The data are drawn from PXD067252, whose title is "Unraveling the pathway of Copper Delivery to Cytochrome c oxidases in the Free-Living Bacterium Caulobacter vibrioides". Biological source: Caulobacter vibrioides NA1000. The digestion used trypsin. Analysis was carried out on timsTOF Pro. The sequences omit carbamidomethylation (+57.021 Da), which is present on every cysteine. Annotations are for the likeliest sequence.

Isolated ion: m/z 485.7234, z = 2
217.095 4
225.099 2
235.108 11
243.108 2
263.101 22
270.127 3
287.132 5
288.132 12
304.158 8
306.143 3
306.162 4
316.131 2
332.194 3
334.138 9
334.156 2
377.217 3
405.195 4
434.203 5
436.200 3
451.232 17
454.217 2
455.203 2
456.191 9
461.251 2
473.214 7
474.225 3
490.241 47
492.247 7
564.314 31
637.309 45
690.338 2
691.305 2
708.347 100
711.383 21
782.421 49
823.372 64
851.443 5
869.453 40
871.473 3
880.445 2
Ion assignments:
- 304.158: y2 +ER
- 490.241: y3 +W
- 637.309: y4 +F
- 708.347: y5 +A
- 823.372: y6 +D
- 263.101: b2 +FD
- 334.138: b3 +A
- 287.132: y2-NH3
- 473.214: y3-NH3
- 690.338: y5-H2O
- 316.131: b3-H2O
- 235.108: a2
- 306.143: a3
- 306.162: internal FW-CO
- 334.156: internal FW
- 405.195: internal AFW
Suggested sequence: FDAFWER (secure)
Mods: none | Elemental formula: C47H59N11O12 | Monoisotopic mass: 969.4345 Da | Cleavages seen: 5 of 6 | Taxon: Caulobacter vibrioides | Measured neutral mass: 969.432 Da
Probable second peptide in the scan: VSAFLFER (2+, m/z 484.76): y3 451.232, y4 564.314, y5 711.383, y6 782.421, y7 869.453